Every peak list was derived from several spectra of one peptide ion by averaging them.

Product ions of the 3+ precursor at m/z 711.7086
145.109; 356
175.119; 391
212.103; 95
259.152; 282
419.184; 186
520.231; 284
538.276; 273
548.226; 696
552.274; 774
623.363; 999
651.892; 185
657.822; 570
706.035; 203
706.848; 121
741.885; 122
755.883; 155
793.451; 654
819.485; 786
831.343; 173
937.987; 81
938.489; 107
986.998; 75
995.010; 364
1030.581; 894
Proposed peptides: {"(itraq4)-NC(cam)EPGEK(itraq4)PNPVPTHLR": "almost certain, 99%"}
PTMs: an iTRAQ 4-plex tag on the N-terminus, carbamidomethylation on C2 and an iTRAQ 4-plex tag on K7
Formula: C86[13C]6H149N27[15N]2O27S
Calculated monoisotopic mass: 2132.1040 Da
Cleavages seen: 8 of 15
Annotated peaks:
* 623.363 = y5+
* 1030.581 = y9+
* 819.485 = y7+
* 552.274 = b7++
* 548.226 = b3+
* 793.451 = y13++
* 657.822 = b9++
* 175.119 = y1+
* 145.109 = tag ion
* 520.231 = a3+
* 259.152 = b1+
* 706.035 = precursor-NH3+++
* 419.184 = b2+
* 651.892 = y10++
* 831.343 = b6+
* 755.883 = b11++
* 938.489 = y15++ 13C
* 212.103 = int. PN
* 937.987 = y15++

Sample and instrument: The sample was obtained from Plasmodium falciparum. The peptide ions were fragmented by HCD.